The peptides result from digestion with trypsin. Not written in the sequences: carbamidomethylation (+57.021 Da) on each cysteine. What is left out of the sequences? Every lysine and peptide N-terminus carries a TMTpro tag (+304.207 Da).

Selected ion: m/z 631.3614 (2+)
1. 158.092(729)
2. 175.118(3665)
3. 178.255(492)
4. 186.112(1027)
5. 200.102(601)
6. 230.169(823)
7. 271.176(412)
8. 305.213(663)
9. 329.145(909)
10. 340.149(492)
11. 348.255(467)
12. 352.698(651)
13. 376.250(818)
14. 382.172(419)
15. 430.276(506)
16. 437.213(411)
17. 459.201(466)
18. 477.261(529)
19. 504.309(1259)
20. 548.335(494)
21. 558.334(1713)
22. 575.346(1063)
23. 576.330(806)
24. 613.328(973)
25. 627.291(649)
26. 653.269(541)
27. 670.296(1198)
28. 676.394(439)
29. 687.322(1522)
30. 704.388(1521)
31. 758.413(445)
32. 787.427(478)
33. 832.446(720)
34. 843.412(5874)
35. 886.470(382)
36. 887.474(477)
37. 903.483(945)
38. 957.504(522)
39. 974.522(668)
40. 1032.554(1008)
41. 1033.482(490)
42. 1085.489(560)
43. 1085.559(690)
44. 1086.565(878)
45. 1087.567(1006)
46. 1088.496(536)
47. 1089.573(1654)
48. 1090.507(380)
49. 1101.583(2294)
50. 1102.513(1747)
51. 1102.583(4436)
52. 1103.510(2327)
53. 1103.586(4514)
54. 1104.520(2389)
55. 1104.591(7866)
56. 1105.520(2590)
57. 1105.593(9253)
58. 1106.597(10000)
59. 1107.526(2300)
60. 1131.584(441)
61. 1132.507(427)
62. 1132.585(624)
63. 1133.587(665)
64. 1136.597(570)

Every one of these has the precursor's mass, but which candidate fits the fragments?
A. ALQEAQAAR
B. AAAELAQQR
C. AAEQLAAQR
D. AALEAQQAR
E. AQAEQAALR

(E)
b and y ions matched to peaks: 3 for A, 3 for B, 6 for C, 3 for D and 12 for E.

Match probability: 0.99
Fragment annotation: y1-NH3 (158.092), y1 (175.118), y2-NH3 (271.176), whole tag (305.213), a1 (348.255), b1 (376.250), y4 (430.276), b2 (504.309), y5 (558.334), b3 (575.346), a4 (676.394), b4 (704.388), y7 (758.413), b5 (832.446), y8 (886.470), b6 (903.483), b7 (974.522)